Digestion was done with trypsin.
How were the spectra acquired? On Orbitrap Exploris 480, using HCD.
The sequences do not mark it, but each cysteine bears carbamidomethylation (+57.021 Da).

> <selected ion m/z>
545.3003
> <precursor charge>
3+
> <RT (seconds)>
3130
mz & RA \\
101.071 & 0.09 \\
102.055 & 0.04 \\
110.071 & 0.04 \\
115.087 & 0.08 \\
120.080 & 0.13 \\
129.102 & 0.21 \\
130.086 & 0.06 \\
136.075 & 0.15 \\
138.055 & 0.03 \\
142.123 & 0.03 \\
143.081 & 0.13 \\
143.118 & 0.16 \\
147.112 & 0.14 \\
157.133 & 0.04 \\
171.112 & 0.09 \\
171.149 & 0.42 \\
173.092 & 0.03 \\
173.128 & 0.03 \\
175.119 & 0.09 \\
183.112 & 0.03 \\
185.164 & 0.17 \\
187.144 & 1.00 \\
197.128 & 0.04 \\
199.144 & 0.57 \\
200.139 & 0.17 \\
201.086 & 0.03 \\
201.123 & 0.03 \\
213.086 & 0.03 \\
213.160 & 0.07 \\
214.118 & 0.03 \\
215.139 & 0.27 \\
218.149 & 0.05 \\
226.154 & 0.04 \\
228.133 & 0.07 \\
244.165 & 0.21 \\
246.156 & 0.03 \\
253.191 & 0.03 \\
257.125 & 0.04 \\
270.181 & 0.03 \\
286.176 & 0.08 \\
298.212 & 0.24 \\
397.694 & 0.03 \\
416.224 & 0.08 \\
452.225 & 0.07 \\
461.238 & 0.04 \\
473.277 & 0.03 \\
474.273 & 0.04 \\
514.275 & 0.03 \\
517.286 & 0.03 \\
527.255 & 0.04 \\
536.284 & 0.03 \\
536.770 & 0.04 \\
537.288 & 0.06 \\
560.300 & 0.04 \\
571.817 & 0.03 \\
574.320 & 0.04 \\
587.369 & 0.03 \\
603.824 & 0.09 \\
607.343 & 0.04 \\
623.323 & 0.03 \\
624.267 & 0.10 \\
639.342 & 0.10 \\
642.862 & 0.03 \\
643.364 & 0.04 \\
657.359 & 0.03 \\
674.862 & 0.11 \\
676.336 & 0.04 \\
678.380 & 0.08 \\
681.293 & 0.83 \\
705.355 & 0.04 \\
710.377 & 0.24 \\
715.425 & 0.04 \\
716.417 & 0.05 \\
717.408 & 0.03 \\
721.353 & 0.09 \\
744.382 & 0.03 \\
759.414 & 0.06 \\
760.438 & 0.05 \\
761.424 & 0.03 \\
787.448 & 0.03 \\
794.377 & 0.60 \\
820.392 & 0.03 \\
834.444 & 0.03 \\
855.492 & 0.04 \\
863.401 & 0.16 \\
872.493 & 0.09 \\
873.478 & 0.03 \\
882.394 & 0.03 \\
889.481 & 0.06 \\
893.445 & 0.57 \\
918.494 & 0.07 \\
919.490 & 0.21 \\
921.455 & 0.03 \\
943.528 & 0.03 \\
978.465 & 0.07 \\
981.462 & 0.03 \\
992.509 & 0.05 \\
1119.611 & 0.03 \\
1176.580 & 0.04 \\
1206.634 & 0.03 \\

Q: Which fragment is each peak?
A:
147.112: y1
244.165: y2
715.425: y6
919.490: y8
1119.611: y10
560.300: y10++
1206.634: y11
603.824: y11++
639.342: y12++
674.862: y13++
710.377: y14++
215.139: b2
286.176: b3
744.382: b15++
129.102: y1-H2O
130.086: y1-NH3
226.154: y2-H2O
855.492: y8-CH4SO
607.343: y12-CH4SO++
642.862: y13-CH4SO++
678.380: y14-CH4SO++
197.128: b2-H2O
187.144: a2
214.118: internal-AAA
102.055: imm. E
643.364: y13-CH4SO++ isotope

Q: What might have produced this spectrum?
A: TLAAASSLGM[Oxidation]TEKLPK
Confidence in the match: very strong, 99%
Not ruled out: n/a
Further peaks fit a co-eluting peptide: VVVIGGDNYR (2+, m/z 546.30): y1 175.119, b2 199.144, b3 298.212, y3 452.225, y6 681.293, y7 794.377, y8 893.445, y9 992.509